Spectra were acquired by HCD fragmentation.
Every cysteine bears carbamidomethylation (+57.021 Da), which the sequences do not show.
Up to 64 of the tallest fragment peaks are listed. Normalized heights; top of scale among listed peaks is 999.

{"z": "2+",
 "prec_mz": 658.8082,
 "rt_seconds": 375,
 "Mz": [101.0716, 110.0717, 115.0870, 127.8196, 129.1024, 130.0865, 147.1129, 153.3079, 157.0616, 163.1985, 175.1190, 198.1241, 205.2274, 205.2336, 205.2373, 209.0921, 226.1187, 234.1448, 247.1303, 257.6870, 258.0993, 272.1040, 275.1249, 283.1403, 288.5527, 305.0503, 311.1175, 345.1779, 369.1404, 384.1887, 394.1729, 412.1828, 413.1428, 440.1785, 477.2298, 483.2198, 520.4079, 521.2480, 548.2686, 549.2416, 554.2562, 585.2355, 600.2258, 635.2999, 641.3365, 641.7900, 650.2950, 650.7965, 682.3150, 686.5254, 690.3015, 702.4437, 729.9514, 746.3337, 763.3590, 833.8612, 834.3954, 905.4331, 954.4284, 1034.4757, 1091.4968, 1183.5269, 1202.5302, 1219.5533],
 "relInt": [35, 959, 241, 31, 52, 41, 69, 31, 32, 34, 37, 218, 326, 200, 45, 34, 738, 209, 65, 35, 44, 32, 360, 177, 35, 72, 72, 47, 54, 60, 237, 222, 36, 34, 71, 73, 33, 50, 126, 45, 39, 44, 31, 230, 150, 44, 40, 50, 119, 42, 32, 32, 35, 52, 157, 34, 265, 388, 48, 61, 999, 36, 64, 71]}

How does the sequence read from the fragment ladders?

Precursor neutral mass is 1315.602 Da (m/z 658.8082, charge state 2+).

From the C-terminus, the y series, with water plus one proton (19.018) as its origin:
y1 147.1129: +128.0951 = K
y2 234.1448: +87.0319 = S
y4 477.2298: +243.0850 = a gap that could be D + Q, or E + N, or G + W
y5 548.2686: +71.0388 = A
y6 635.2999: +87.0313 = S
y7 763.3590: +128.0591 = Q
y8 834.3954: +71.0364 = A
y9 905.4331: +71.0377 = A
y10 1034.4757: +129.0426 = E
y11 1091.4968: +57.0211 = G
y12 1219.5533: +128.0565 = Q
Final y -> MH+: 97.06 = P

b fragments, read from the N-terminus, starting with one proton (1.007):
b2 226.1187: +225.1114 = a gap that could be P + Q
b3 283.1403: +57.0216 = G
b4 412.1828: +129.0425 = E
b5 483.2198: +71.0370 = A
b6 554.2562: +71.0364 = A
b7 682.3150: +128.0588 = Q
b? 954.4284: +272.1134 = an unresolved gap
MH+ less water exceeds the last b ion by 344.17, corresponding to an unresolved gap

From b 954.4284, y 477.2298 and the neutral mass: 114.04 = N
From b 954.4284, y 234.1448 and the neutral mass: 129.04 = E

The assignment is PQGEAAQSANESK, and calculation gives its mass as 1315.600 Da.

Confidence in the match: 0.99
Assigned peaks:
mz,ion
1091.4968,y11
226.1187,b2
905.4331,y9
834.3954,y8
394.1729,b4-18
635.2999,y6
412.1828,b4
198.1241,a2
234.1448,y2
283.1403,b3
763.3590,y7
548.2686,y5
682.3150,b7
483.2198,b5
477.2298,y4
1219.5533,y12
147.1129,y1
1202.5302,y12-17
1034.4757,y10
384.1887,a4
746.3337,y7-17
129.1024,y1-18
650.7965,parent-17^2 M+1
954.4284,b10
345.1779,y3-18
130.0865,y1-17
650.2950,parent-17^2
554.2562,b6
101.0716,imm(Q)
209.0921,b2-17